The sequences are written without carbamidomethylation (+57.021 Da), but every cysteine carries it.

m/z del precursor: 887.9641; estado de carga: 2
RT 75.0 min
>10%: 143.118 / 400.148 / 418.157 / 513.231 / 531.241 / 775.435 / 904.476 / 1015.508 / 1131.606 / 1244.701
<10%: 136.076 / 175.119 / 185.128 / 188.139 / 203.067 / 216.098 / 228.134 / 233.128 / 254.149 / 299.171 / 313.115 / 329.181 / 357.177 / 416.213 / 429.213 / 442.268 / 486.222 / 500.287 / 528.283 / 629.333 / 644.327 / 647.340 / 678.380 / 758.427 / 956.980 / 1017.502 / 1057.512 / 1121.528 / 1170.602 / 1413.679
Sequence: DSSGALIVQEPPSFVTK (prob. 0.90)
Modified residues: none; Theoretical neutral mass: 1773.9149 Da; Precursor mass error: -0.7 ppm; Matched intensity: 78%; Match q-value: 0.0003; Protein match: Titin (Ttn, A2ASS6); Measured neutral mass: 1773.914 Da; Residues whose order the peaks leave open: D1-S2, S3-A5, V8-Q9, P12-K17
Assigned peaks: 185.128: internal-AL, 203.067: b2, 216.098: internal-SGA, 228.134: internal-VQ, 329.181: internal-SGAL, 357.177: internal-VQE, 400.148: b5-H2O, 418.157: b5, 429.213: internal-PPSF, 513.231: b6-H2O, 528.283: internal-PPSFV, 531.241: b6, 629.333: internal-PPSFVT, 644.327: b7, 678.380: y6, 775.435: y7, 904.476: y8, 1015.508: y9-NH3, 1131.606: y10, 1244.701: y11

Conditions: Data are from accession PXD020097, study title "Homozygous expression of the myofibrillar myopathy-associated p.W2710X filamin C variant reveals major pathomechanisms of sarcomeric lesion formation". The sample derives from Mus musculus. The sample: material: soleus muscle fiber sarcoplasm, laser-microdissected; extract: tryptic digest. Protease used: trypsin. The instrument used was Q Exactive.